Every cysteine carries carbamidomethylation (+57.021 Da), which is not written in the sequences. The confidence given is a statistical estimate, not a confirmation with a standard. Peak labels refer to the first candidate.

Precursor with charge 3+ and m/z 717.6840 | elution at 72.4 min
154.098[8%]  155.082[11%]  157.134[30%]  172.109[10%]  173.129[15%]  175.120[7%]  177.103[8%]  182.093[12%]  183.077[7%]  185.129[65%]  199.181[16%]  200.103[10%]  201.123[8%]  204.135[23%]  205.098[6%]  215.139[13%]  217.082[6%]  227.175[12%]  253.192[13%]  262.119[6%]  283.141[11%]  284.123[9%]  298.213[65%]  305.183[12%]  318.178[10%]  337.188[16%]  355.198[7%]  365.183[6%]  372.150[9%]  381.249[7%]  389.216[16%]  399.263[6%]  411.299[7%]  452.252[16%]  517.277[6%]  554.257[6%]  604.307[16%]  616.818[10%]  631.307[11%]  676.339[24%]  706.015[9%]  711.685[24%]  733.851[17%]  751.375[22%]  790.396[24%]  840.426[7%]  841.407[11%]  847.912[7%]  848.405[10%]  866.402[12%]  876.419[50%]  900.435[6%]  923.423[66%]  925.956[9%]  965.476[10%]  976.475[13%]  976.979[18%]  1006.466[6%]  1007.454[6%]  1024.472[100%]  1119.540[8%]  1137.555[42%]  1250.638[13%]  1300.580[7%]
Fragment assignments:
172.109 → a2
182.093 → b2-H2O
183.077 → b2-NH3
200.103 → b2
204.135 → y2
283.141 → b3-H2O
284.123 → b3-NH3
305.183 → y3
452.252 → y4
554.257 → b6-H2O
676.339 → y12++
711.685 → precursor-H2O+++
733.851 → y13++
790.396 → y14++
841.407 → b16-H2O++
847.912 → y15++
876.419 → y16++
925.956 → y17++
965.476 → y9
976.475 → y18++
976.979 → y18++ 13C
Peptide call: QATVGDIN(+0.98)TERPGMLDFTGK [99%]
Formula: C91H147N25O33S
Calculated mass: 2150.0314 Da
Intensity explained: 31%
Bond coverage: 11 of 19
Taxon: Homo sapiens
Precursor neutral mass: 2150.030 Da
Order not fixed by the main ion series: Q1-A2, T9-R11, P12-D16, G19-K20

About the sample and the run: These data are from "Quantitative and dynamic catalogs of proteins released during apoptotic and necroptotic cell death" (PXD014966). Source organism: Homo sapiens. Sample conditions: time: 7 h; method: label-free. Proteins were digested with trypsin. Fragmentation technique: HCD.